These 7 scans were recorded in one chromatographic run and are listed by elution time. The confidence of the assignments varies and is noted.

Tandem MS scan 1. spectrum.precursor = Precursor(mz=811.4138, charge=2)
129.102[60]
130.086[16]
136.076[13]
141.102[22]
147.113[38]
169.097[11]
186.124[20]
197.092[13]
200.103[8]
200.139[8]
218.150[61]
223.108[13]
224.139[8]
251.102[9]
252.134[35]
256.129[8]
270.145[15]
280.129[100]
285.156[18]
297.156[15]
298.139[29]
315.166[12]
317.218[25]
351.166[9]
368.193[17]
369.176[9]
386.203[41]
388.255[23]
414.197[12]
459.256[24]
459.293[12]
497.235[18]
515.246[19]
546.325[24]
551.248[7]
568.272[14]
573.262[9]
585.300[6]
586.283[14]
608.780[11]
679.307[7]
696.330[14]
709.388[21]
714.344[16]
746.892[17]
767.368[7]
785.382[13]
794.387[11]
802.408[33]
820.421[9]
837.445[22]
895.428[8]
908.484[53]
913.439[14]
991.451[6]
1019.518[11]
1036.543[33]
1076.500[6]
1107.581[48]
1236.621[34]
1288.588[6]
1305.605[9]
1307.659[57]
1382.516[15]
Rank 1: EK[+57.0215]AEAQAQYSAAVAK
Conf.: leaning, 70%
Could also be: other (doubtful, 30%)
Fragment assignments: [(218.150, "y2"), (129.102, "y1-18"), (1307.659, "y13"), (908.484, "y9"), (1107.581, "y11"), (386.203, "b3"), (147.113, "y1"), (1236.621, "y12"), (1036.543, "y10"), (802.408, "precursor-18^2"), (298.139, "b2-17"), (317.218, "y3"), (546.325, "y6"), (388.255, "y4"), (837.445, "y8"), (709.388, "y7"), (515.246, "b4"), (497.235, "b4-18"), (746.892, "y14^2"), (368.193, "b3-18"), (714.344, "b6"), (130.086, "y1-17"), (297.156, "b2-18"), (568.272, "b5-18"), (586.283, "b5"), (913.439, "b8"), (696.330, "b6-18"), (223.108, "int(YS-28)"), (136.076, "Imm-Y"), (785.382, "b7"), (315.166, "b2"), (459.293, "y5"), (1019.518, "y10-17"), (608.780, "b11-18^2"), (573.262, "b10-18^2"), (1305.605, "b12"), (820.421, "y8-17"), (369.176, "b3-17"), (251.102, "int(YS)"), (200.139, "y2-18"), (895.428, "b8-18"), (200.103, "int(AQ)"), (767.368, "b7-18"), (1288.588, "b12-17"), (1076.500, "b9")]

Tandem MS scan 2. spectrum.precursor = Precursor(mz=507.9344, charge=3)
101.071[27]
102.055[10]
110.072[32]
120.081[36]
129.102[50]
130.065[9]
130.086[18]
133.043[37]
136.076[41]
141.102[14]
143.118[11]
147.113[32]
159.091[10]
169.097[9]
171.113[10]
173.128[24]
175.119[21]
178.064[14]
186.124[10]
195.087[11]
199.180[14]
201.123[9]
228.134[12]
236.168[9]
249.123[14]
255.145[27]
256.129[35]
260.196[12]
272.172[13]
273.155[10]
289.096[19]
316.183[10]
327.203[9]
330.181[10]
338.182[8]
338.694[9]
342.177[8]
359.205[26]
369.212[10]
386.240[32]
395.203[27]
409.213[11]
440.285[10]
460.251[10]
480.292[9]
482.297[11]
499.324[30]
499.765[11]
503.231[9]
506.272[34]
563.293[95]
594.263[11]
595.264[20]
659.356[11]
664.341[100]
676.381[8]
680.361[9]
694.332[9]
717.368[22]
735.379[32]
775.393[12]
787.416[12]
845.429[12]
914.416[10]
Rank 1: [+57.0215]-SKLIC[+57.0215]QATGFSPR
Conf.: tentative, 40%
Could also be: SK[+57.0215]LIC[+57.0215]QATGFSPR (doubtful, 35%); other (doubtful, 25%)
These differ only in where the modification sits.
Fragment assignments, taking the likeliest candidate: [(664.341, "y6"), (563.293, "y5"), (133.043, "Imm-C(cam)"), (120.081, "Imm-F"), (256.129, "b2-17"), (506.272, "y4"), (735.379, "y7"), (386.240, "b3"), (499.324, "b4"), (255.145, "b2-18"), (101.071, "Imm-Q"), (359.205, "y3"), (717.368, "y7-18"), (175.119, "y1"), (289.096, "int(C[+57.0215]Q)"), (272.172, "y2"), (845.429, "y8-18"), (787.416, "b6"), (482.297, "b4-17"), (659.356, "b5"), (330.181, "b5^2"), (369.212, "b3-17"), (273.155, "b2"), (680.361, "y12-18^2"), (503.231, "y9-18^2"), (342.177, "y3-17")]

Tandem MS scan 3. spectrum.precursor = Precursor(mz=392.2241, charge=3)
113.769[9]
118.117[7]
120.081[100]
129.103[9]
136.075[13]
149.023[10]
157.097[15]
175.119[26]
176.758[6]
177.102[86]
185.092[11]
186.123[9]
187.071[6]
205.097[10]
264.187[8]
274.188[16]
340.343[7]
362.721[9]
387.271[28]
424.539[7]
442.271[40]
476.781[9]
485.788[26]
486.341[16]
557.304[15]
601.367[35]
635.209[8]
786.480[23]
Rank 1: GFSPK[+57.0215]DVLVR
Conf.: leaning, 75%
Could also be: other (doubtful, 25%)
Fragment assignments: [(120.081, "Imm-F"), (177.102, "a2"), (442.271, "y7^2"), (601.367, "y5"), (387.271, "y3"), (175.119, "y1"), (485.788, "y8^2"), (786.480, "y6"), (486.341, "y4"), (274.188, "y2"), (157.097, "int(SP-28)"), (185.092, "int(SP)"), (205.097, "b2"), (476.781, "y8-18^2")]

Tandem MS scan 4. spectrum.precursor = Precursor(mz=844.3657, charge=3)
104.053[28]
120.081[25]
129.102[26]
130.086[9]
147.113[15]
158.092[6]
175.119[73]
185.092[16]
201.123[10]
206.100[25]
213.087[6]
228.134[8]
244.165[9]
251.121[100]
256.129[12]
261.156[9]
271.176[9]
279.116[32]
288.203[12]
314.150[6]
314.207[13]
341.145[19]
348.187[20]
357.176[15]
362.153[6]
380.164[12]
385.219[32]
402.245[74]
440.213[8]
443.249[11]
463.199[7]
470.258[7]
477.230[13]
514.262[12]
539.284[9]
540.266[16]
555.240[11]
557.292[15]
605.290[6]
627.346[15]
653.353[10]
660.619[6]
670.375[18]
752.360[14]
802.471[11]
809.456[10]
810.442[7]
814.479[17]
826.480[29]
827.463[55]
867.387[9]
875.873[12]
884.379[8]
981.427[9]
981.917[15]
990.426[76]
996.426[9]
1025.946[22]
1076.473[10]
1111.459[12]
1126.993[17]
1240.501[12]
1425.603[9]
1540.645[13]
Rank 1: MFTTAPDQVDK[+57.0215]EDEDFQESNK
Conf.: fairly confident, 90%
Theoretical neutral mass: 2530.0806 Da | Taxon: Homo sapiens
Fragment assignments: [(251.121, "a2"), (990.426, "y16^2"), (279.116, "b2"), (104.053, "Imm-M"), (129.102, "y1-18"), (120.081, "Imm-F"), (1025.946, "y17^2"), (348.187, "y3"), (341.145, "int(PDQ)"), (1126.993, "y19^2"), (185.092, "int(PD-28)"), (981.917, "y16-17^2"), (147.113, "y1"), (752.360, "y6"), (477.230, "y4"), (1540.645, "y12"), (1240.501, "y10"), (1111.459, "y9"), (380.164, "b3"), (875.873, "y14-17^2"), (555.240, "int(PDQVD)"), (1076.473, "y18^2"), (981.427, "y16-18^2"), (261.156, "y2"), (996.426, "y8"), (130.086, "y1-17"), (1425.603, "y11"), (867.387, "y7"), (228.134, "int(QV)"), (884.379, "y14^2"), (440.213, "int(PDQV)"), (463.199, "b4-18"), (213.087, "int(PD)"), (605.290, "y5"), (362.153, "b3-18")]

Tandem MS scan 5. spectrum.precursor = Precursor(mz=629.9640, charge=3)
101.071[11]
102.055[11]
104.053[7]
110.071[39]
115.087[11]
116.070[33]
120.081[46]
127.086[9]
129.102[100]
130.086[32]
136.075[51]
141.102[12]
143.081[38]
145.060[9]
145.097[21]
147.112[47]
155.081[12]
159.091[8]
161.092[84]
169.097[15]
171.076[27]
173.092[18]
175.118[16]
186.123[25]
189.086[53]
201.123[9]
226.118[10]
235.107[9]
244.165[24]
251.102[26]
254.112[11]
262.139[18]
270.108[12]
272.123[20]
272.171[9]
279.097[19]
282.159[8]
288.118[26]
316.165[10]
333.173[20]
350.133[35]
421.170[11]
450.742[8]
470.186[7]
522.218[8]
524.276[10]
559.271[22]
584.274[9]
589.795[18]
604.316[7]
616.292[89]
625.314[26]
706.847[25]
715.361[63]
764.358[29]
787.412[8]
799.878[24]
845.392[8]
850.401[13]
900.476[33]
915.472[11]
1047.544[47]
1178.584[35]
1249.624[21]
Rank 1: TSTADYAMFK[+57.0215]VGPEADK
Conf.: fairly confident, 90%
Theoretical neutral mass: 1886.8720 Da | Taxon: Homo sapiens
Fragment assignments: [(129.102, "y1-18"), (616.292, "y6"), (161.092, "a2"), (715.361, "y7"), (189.086, "b2"), (136.075, "Imm-Y"), (1047.544, "y9"), (147.112, "y1"), (120.081, "Imm-F"), (350.133, "int(ADY)"), (1178.584, "y10"), (900.476, "y8"), (130.086, "y1-17"), (764.358, "y13^2"), (171.076, "b2-18"), (625.314, "y11^2"), (251.102, "int(DY-28)"), (288.118, "int(TAD)"), (706.847, "y12^2"), (799.878, "y14^2"), (559.271, "y5"), (1249.624, "y11"), (145.097, "int(TA-28)"), (333.173, "y3"), (272.123, "b3-18"), (279.097, "int(DY)"), (173.092, "int(TA)"), (589.795, "y10^2"), (262.139, "y2"), (850.401, "y15^2"), (155.081, "int(GP)"), (270.108, "int(TAD-18)"), (421.170, "int(ADYA)"), (102.055, "Imm-E"), (524.276, "y9^2"), (235.107, "int(YA)"), (127.086, "int(GP-28)"), (450.742, "y8^2"), (104.053, "Imm-M")]

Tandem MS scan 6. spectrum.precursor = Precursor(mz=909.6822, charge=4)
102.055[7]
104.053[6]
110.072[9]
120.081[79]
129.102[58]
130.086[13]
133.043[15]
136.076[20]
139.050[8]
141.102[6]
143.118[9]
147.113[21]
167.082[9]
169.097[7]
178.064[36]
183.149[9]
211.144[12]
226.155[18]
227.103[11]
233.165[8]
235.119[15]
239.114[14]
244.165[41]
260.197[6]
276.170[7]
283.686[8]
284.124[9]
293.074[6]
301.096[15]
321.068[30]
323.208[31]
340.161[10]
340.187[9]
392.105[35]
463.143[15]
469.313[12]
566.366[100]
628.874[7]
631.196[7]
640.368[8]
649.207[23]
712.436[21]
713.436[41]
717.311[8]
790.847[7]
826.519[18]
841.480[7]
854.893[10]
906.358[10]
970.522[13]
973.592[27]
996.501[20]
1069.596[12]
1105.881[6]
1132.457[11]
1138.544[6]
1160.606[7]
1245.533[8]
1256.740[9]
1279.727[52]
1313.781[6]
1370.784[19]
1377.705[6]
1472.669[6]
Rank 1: C[+57.0215]C[+57.0215]AAADPHEC[+57.0215]YAK[+57.0215]VFDEFKPLVEEPQNLIK
Conf.: doubtful, 15%
Could also be: C[+57.0215]C[+57.0215]AAADPHEC[+57.0215]YAKVFDEFK[+57.0215]PLVEEPQNLIK (doubtful, 15%); C[+57.0215]C[+57.0215]AAADPH[+57.0215]EC[+57.0215]YAKVFDEFKPLVEEPQNLIK (doubtful, 5%); other (leaning, 65%)
These differ only in where the modification sits.
Fragment assignments, taking the likeliest candidate: [(120.081, "Imm-F"), (129.102, "y1-18"), (1279.727, "y11"), (244.165, "y4^2"), (392.105, "b3"), (321.068, "b2"), (649.207, "b6"), (147.113, "y1"), (712.436, "y6"), (136.076, "Imm-Y"), (996.501, "y24^3"), (226.155, "int(KP)"), (463.143, "b4"), (235.119, "int(PH)"), (133.043, "a1"), (970.522, "y8"), (130.086, "y1-17"), (469.313, "y4-18"), (1069.596, "y9"), (211.144, "int(PL)"), (227.103, "int(EP)"), (340.161, "int(PQN)"), (110.072, "Imm-H"), (284.124, "int(ADP)"), (183.149, "int(PL-28)"), (640.368, "y11^2"), (841.480, "y7"), (631.196, "b6-18"), (276.170, "int(FK)"), (102.055, "Imm-E"), (293.074, "a2"), (1105.881, "y28^3"), (260.197, "y2")]

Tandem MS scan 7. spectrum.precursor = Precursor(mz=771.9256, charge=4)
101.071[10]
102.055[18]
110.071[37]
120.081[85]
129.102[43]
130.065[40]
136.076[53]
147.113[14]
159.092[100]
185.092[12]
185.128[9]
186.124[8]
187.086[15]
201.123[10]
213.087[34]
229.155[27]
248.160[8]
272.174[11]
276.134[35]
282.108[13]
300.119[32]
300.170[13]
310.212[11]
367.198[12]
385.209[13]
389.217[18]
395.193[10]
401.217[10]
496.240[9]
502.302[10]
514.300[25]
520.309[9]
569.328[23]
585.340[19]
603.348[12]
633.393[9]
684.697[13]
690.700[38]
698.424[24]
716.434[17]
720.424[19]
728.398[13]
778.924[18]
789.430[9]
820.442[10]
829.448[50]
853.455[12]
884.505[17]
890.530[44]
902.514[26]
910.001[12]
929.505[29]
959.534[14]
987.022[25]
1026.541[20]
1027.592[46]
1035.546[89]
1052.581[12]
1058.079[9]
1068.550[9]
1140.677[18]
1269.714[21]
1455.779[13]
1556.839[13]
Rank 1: FQILTLWLPDSLTTWEIHGLSLSK[+57.0215]TK
Conf.: leaning, 75%
Could also be: other (doubtful, 25%)
Fragment assignments: [(159.092, "Imm-W"), (1035.546, "y18^2"), (120.081, "Imm-F"), (829.448, "y14^2"), (1027.592, "y9"), (890.530, "y8"), (129.102, "y1-18"), (690.700, "y18^3"), (110.071, "Imm-H"), (276.134, "b2"), (213.087, "int(PD)"), (300.119, "int(PDS)"), (929.505, "y16^2"), (902.514, "b7"), (987.022, "y17^2"), (514.300, "y9^2"), (698.424, "b6-18"), (1269.714, "y11"), (1026.541, "y18-18^2"), (585.340, "b5-18"), (720.424, "y6"), (102.055, "Imm-E"), (389.217, "b3"), (1140.677, "y10"), (778.924, "y13^2"), (884.505, "b7-18"), (716.434, "b6"), (147.113, "y1"), (300.170, "int(LW)"), (728.398, "y12^2"), (1556.839, "y13"), (282.108, "int(PDS-18)"), (603.348, "b5"), (185.092, "int(PD-28)"), (272.174, "int(LW-28)"), (201.123, "int(SL)"), (101.071, "Imm-Q"), (502.302, "b4"), (820.442, "y14-18^2"), (401.217, "int(TLW)"), (520.309, "y4"), (633.393, "y5"), (248.160, "y2")]

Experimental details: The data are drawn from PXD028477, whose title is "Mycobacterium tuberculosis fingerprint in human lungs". Species in the dataset: Homo sapiens and Mycobacterium tuberculosis H37Rv. Proteolytic enzyme: trypsin. Acquired on Q Exactive HF-X.